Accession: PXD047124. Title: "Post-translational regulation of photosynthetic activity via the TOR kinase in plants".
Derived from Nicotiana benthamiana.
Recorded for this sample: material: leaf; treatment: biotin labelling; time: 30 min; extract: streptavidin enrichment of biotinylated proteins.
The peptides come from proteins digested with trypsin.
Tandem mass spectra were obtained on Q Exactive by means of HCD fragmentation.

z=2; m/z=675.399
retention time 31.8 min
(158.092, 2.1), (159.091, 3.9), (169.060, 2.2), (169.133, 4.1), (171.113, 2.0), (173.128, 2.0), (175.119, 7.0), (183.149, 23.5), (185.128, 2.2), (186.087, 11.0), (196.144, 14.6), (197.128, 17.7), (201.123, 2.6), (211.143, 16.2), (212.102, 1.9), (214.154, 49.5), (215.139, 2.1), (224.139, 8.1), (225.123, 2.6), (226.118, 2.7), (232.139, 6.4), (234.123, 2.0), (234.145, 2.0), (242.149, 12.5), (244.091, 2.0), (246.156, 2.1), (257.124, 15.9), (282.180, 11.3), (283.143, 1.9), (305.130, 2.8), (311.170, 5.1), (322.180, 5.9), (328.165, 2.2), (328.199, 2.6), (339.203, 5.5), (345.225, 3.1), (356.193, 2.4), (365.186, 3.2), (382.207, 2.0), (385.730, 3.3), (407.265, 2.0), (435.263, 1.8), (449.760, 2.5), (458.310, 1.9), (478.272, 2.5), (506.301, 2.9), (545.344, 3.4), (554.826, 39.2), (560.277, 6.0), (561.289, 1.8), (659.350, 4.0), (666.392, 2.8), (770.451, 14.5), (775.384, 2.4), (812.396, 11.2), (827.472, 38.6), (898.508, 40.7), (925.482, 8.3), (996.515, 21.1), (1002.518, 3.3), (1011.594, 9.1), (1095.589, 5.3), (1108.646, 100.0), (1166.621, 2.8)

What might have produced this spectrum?
QIPLAGPQSIIGR (99%)

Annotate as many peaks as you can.
158.092: y1-17 | 171.113: IG internal | 173.128: SI-28 internal | 175.119: y1 | 183.149: IP-28 internal | 185.128: LA internal | 201.123: SI internal | 211.143: IP internal | 214.154: a2 | 224.139: b2-18 | 225.123: b2-17 | 226.118: PQ internal | 232.139: y2 | 242.149: b2 | 282.180: PLA internal | 328.199: y3-17 | 339.203: b3 | 345.225: y3 | 385.730: y7(2+) | 435.263: b4-17 | 449.760: y9(2+) | 458.310: y4 | 506.301: y10(2+) | 545.344: y5 | 554.826: y11(2+) | 666.392: prec-18(2+) | 770.451: y7 | 827.472: y8 | 898.508: y9 | 1011.594: y10 | 1108.646: y11